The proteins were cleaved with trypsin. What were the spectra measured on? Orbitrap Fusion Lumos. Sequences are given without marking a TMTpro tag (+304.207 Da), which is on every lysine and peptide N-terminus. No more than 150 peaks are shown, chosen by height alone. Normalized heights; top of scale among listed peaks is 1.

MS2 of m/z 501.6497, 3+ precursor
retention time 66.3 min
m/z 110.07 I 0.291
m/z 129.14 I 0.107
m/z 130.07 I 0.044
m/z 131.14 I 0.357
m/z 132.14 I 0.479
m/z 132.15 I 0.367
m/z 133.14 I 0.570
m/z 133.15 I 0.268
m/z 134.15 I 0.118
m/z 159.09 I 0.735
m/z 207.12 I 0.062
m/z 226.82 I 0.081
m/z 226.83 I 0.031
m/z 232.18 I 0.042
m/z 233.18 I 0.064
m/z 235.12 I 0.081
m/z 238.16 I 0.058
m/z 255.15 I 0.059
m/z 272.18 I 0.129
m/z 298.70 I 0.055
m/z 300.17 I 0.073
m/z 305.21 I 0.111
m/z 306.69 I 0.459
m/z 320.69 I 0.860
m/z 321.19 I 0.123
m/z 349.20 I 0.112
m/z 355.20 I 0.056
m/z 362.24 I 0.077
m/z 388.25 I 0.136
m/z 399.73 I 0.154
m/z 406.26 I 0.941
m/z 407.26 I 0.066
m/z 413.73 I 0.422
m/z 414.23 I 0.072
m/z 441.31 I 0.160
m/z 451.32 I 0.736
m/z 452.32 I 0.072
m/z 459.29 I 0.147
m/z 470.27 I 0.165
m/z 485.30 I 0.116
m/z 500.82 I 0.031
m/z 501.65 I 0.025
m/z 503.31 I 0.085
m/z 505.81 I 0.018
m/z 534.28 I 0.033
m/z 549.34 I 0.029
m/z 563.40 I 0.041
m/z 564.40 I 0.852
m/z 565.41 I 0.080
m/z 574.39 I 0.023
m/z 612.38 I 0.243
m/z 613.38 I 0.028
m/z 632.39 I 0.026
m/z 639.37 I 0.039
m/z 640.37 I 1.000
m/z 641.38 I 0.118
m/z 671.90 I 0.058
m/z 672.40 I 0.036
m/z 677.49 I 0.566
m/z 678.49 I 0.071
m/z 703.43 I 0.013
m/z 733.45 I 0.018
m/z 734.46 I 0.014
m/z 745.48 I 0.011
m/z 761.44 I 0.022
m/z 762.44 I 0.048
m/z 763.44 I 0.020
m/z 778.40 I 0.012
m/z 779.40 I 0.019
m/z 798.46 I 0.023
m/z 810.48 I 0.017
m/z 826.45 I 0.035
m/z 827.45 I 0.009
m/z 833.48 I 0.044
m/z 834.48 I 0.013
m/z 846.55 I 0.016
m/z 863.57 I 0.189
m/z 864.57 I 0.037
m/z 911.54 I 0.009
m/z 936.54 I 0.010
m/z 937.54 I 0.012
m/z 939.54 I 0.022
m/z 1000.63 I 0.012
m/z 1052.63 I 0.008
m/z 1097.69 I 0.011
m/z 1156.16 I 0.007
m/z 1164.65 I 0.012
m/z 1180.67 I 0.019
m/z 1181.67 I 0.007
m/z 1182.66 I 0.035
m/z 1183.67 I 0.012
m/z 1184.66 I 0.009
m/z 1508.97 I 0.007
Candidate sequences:
1) TPHWLIK (confident, 99%)
Modified residues: only the fixed ones | Chemical formula: C60[13C]14H117N13[15N]4O15 | Calculated monoisotopic mass: 1501.9266 Da | Precursor mass error: +0.4 ppm | Bond coverage: 6 of 6 | Order not fixed by the main ion series: none
Fragment annotation: y(1) 451.32; y(2) 564.40; y(3) 677.49; y(4) 863.57; y(5) 1000.63; y(6) 1097.69; y(6)^2+ 549.34; b(1) 406.26; b(2) 503.31; b(3) 640.37; b(3)^2+ 320.69; b(4) 826.45; b(4)^2+ 413.73; b(5) 939.54; b(5)^2+ 470.27; b(6) 1052.63; y(4)-17 846.55; b(2)-18 485.30; a(3) 612.38; a(4) 798.46; a(5) 911.54; parent^3+ 501.65; internal PH-28 207.12; internal PH 235.12; internal WL-28 272.18; internal WL 300.17; internal PHWL 534.28; H immonium 110.07; W immonium 159.09; whole tag 305.21; tag reporter 129.14; tag reporter 131.14; tag reporter 132.14; tag reporter 132.15; tag reporter 133.14; tag reporter 133.15; tag reporter 134.15; b(3)^2+ isotope 321.19; b(1) isotope 407.26; b(4)^2+ isotope 414.23; y(1) isotope 452.32; y(2) isotope 565.41; a(3) isotope 613.38; b(3) isotope 641.38; y(3) isotope 678.49; b(4) isotope 827.45; y(4) isotope 864.57